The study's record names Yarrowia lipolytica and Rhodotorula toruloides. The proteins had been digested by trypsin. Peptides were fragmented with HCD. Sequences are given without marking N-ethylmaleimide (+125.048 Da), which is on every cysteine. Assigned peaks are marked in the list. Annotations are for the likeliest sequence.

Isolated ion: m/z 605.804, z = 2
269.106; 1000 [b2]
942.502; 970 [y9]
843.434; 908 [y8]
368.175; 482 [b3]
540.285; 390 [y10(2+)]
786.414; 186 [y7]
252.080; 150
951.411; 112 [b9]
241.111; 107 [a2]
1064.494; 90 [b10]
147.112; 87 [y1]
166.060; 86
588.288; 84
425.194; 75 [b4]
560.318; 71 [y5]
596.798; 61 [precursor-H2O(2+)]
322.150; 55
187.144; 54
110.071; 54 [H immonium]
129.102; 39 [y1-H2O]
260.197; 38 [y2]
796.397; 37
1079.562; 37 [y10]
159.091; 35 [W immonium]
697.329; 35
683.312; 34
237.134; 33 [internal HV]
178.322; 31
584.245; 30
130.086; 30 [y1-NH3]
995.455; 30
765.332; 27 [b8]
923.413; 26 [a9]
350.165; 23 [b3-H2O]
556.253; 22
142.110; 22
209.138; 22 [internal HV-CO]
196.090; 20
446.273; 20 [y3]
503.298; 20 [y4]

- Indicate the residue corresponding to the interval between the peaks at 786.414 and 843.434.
  The peaks are 57.020 apart, matching glycine (G) with residue mass 57.021.

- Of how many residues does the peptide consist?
  It has 11 residues.

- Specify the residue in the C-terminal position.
  Lysine (K).

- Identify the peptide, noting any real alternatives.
  #1 MHVGPEGGWIK 0.99

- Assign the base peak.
  The annotation at m/z 269.106 is b2, which stands for the first 2 residues (MH), charge 1+.

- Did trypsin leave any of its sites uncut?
  The peptide contains none.

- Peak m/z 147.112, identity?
  m/z 147.112 is due to y1, that is, the last residue (K), charge 1+.